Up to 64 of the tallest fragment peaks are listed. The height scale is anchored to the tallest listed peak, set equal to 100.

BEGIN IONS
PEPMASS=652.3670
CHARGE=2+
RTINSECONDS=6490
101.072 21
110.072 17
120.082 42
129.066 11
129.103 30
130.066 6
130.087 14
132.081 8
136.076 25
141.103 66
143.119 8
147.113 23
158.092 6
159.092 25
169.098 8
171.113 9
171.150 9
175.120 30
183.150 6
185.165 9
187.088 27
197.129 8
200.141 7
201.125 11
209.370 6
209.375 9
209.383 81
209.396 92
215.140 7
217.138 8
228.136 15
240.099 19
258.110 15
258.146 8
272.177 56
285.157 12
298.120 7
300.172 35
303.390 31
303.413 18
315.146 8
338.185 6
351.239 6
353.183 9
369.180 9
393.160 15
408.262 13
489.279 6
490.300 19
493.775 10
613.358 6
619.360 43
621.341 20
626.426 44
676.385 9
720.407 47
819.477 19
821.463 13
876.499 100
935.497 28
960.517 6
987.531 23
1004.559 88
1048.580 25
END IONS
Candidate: LWQGVTPALYR [almost certain, 99%]
Mods: none
Elemental formula: C62H94N16O15
Precursor mass error: +8.4 ppm
Share of listed intensity explained: 39%
Backbone bonds with an ion: 7 of 10
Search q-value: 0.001
Protein: RH64870p (Ucp4A, Q9VX14)
Position in protein: 105-115
Species: Drosophila melanogaster
Measured neutral mass: 1302.719 Da
Fragment assignments:
- immonium Q, 101.072
- immonium Y, 136.076
- y1-NH3, 158.092
- immonium W, 159.092
- y1, 175.120
- internal GVT, 258.146
- a2, 272.177
- internal QGV, 285.157
- b2, 300.172
- y2, 338.185
- y9-H2O++, 493.775
- y5, 619.360
- y6, 720.407
- y7, 819.477
- y8, 876.499
- y9-NH3, 987.531
- y9, 1004.559
Another precursor seems to contribute: EQLNSLMTTLR, charge 2, m/z 653.35; its peaks: b2 258.110, y4 490.300, y5 621.341, y7 821.463, y8 935.497

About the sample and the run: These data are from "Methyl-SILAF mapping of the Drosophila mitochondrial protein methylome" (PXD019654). The sample was obtained from Drosophila melanogaster. Enzyme used for proteolysis: trypsin. Method used for fragmentation: HCD.